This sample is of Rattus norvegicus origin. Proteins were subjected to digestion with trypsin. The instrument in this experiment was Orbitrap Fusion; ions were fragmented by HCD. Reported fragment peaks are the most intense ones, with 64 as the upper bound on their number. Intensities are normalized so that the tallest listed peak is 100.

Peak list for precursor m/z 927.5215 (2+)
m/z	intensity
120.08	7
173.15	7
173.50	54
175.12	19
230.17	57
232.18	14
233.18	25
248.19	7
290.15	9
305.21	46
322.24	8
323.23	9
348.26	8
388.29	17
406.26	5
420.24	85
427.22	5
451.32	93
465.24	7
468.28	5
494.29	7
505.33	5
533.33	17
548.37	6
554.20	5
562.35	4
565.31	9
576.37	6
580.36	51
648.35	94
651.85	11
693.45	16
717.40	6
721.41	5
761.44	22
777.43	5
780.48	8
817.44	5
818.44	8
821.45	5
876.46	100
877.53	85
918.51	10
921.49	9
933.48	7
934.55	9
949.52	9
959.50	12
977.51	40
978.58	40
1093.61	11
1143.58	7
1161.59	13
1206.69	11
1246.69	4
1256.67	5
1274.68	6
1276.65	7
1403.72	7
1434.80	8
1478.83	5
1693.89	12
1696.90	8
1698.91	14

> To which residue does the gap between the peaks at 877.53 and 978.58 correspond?
The difference is 101.05, which corresponds to threonine (T), residue mass 101.05.

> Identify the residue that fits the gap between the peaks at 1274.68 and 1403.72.
Gap of 129.04 observed, consistent with residue mass 129.04 for glutamate (E).

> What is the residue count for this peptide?
11 residues long.

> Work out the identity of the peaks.
451.32 -> y1 +K[TMTpro] | 580.36 -> y2 +E | 693.45 -> y3 +I | 780.48 -> y4 +S | 877.53 -> y5 +P | 978.58 -> y6 +T | 1093.61 -> y7 +D | 1206.69 -> y8 +L | 1434.80 -> y10 +LD | 420.24 -> b1 +[TMTpro]-D | 533.33 -> b2 +L | 648.35 -> b3 +D | 761.44 -> b4 +L | 876.46 -> b5 +D | 977.51 -> b6 +T | 1161.59 -> b8 +PS | 1274.68 -> b9 +I | 1403.72 -> b10 +E | 562.35 -> y2-18 | 959.50 -> b6-18 | 1143.58 -> b8-18 | 1256.67 -> b9-18 | 505.33 -> a2 | 949.52 -> a6 | 1246.69 -> a9 | 918.51 -> precursor-18^2 | 427.22 -> int(LDTP) | 305.21 -> intact tag

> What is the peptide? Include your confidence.
[TMTpro]-DLDLDTPSIEK[TMTpro]
How sure: firm

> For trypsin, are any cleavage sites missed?
No missed sites.

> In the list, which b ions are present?
b1, b2, b3, b4, b5, b6, b8, b9 and b10.

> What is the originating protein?
Ryanodine receptor 2 (Ryr2, B0LPN4), residues 2901 to 2911.

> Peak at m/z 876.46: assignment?
Peak m/z 876.46 -> b5: the first 5 residues (DLDLD), charge 1+.